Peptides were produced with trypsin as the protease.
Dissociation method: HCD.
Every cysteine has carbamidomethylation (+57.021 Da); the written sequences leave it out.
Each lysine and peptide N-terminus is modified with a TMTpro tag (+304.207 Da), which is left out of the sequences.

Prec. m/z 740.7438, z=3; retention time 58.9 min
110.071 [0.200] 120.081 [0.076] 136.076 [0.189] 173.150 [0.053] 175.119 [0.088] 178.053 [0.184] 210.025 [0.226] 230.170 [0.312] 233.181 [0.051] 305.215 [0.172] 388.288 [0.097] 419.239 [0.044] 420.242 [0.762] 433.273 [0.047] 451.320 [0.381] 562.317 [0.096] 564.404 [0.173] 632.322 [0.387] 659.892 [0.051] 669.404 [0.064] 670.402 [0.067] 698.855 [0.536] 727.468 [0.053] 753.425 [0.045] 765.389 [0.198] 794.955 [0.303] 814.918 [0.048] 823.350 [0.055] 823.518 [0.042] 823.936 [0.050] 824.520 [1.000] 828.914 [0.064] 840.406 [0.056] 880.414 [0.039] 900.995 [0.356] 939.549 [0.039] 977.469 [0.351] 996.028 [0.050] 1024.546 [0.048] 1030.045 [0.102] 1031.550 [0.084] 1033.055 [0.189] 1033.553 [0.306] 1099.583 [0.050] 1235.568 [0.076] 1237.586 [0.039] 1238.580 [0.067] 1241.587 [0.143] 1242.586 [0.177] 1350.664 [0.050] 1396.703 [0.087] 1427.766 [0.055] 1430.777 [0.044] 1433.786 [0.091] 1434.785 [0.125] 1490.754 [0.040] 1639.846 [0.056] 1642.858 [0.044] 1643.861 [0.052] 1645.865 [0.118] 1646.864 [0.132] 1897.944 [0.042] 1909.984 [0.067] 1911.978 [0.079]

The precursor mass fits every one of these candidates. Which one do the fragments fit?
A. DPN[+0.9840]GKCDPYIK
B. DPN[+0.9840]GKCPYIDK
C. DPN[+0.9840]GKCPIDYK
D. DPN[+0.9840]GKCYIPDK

A

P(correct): 0.98
Peaks accounted for: imm Y at 136.076, tag ion at 305.215, b1 at 420.242, y1 at 451.320, y2 at 564.404, b3 at 632.322, b7 2+ at 698.855, y3 at 727.468, internal N[+0.9840]GKC at 765.389, y8 2+ at 794.955, y4 at 824.520, b9 2+ at 828.914, y10 2+ at 900.995, y5 at 939.549, internal PN[+0.9840]GKCD at 977.469, y6 at 1099.583, b7 at 1396.703